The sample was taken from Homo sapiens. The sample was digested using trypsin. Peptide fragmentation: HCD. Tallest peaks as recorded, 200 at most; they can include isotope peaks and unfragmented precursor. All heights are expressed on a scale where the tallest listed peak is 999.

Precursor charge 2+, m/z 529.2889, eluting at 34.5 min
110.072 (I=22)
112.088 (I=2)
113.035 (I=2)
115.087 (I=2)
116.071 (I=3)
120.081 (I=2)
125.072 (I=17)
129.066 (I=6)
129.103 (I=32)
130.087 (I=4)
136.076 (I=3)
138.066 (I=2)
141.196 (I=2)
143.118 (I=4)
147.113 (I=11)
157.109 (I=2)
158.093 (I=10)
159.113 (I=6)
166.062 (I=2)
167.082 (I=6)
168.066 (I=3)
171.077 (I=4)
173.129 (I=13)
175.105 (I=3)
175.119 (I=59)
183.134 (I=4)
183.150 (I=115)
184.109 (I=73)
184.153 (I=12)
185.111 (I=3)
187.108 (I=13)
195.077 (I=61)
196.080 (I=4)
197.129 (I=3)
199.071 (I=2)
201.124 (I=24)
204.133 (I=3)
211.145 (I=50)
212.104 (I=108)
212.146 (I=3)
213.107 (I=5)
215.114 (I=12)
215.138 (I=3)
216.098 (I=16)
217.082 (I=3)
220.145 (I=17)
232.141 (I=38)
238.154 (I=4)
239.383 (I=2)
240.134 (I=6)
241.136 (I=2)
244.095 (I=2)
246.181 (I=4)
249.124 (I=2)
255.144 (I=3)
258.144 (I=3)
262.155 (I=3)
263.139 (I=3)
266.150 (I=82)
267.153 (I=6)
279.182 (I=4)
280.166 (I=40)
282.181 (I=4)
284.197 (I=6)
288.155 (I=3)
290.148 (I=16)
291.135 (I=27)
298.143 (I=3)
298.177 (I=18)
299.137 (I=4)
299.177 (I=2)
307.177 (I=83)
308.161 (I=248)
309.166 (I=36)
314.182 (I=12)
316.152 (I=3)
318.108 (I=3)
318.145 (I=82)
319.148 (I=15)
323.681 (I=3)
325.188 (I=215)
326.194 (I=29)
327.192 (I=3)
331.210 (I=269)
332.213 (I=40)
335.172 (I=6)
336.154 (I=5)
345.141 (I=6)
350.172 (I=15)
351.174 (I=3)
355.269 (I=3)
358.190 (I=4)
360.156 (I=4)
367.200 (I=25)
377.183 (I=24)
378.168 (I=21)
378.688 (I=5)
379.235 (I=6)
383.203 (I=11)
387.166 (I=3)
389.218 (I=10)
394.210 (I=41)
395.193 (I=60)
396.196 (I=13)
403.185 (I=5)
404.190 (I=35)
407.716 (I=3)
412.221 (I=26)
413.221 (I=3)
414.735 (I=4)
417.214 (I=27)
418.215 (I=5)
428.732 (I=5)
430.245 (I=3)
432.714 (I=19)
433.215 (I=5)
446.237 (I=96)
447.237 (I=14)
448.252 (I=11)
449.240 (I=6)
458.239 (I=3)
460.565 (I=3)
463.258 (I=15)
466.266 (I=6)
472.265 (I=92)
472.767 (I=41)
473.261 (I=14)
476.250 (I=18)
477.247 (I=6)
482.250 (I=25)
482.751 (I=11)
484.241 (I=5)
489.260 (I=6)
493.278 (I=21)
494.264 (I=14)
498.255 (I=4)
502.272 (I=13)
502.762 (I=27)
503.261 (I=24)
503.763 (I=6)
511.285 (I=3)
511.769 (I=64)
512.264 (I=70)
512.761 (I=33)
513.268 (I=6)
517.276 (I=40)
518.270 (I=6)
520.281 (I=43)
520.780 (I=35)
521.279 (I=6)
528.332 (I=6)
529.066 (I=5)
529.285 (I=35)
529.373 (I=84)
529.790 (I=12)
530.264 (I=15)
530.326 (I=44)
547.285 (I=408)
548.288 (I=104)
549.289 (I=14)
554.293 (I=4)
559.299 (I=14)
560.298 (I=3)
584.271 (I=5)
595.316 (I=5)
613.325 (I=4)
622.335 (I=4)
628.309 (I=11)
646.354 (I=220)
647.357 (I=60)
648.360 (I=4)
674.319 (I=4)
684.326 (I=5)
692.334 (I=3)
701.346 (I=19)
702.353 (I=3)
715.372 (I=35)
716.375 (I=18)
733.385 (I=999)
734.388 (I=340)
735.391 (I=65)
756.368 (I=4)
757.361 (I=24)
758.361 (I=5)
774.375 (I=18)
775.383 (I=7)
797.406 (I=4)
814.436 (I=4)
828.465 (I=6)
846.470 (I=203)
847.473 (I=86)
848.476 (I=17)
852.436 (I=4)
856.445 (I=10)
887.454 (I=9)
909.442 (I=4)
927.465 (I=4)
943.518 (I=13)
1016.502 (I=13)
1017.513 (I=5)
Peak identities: {"175.12": "y1", "232.14": "y2", "331.21": "y3", "446.24": "y4", "547.29": "y5", "646.35": "y6", "323.68": "y6 2+", "733.39": "y7", "367.20": "y7 2+", "846.47": "y8", "943.52": "y9", "472.27": "y9 2+", "212.10": "b2", "325.19": "b3", "412.22": "b4", "511.29": "b5", "157.11": "y1-H2O", "158.09": "y1-NH3", "215.11": "y2-NH3", "314.18": "y3-NH3", "715.37": "y7-H2O", "358.19": "y7-H2O 2+", "828.47": "y8-H2O", "414.74": "y8-H2O 2+", "463.26": "y9-H2O 2+", "195.08": "b2-NH3", "307.18": "b3-H2O", "308.16": "b3-NH3", "394.21": "b4-H2O", "395.19": "b4-NH3", "493.28": "b5-H2O", "494.26": "b5-NH3", "595.32": "b6-NH3", "184.11": "a2", "520.28": "precursor-H2O 2+", "529.29": "precursor 2+", "159.11": "internal-SV-CO", "173.13": "internal-IS-CO", "183.15": "internal-PI-CO", "187.11": "internal-SV", "199.07": "internal-TD-H2O", "201.12": "internal-IS", "211.15": "internal-PI", "217.08": "internal-TD", "280.17": "internal-PIS-H2O", "288.16": "internal-SVT", "298.14": "internal-VTD-H2O", "298.18": "internal-PIS", "316.15": "internal-VTD", "403.19": "internal-SVTD", "613.33": "internal-PISVTD", "112.09": "imm. R-NH3", "184.15": "internal-PI-CO iso1", "185.11": "a2 iso1", "196.08": "b2-NH3 iso1", "212.15": "internal-PI iso1", "213.11": "b2 iso1", "299.18": "internal-PIS iso1", "309.17": "b3-NH3 iso1", "326.19": "b3 iso1", "332.21": "y3 iso1", "396.20": "b4-NH3 iso1", "413.22": "b4 iso1", "447.24": "y4 iso1", "472.77": "y9 2+ iso1", "520.78": "precursor-H2O 2+ iso1", "521.28": "precursor-H2O 2+ iso2", "529.79": "precursor 2+ iso1", "548.29": "y5 iso1", "549.29": "y5 iso2", "647.36": "y6 iso1", "648.36": "y6 iso2", "716.38": "y7-H2O iso1", "734.39": "y7 iso1", "735.39": "y7 iso2", "847.47": "y8 iso1", "848.48": "y8 iso2"}
Suggested sequence: NPISVTDVGR
Reliability: almost certain, 99%
Monoisotopic mass: 1056.5564 Da
Bond coverage: 9 of 9
Order taken from the database: none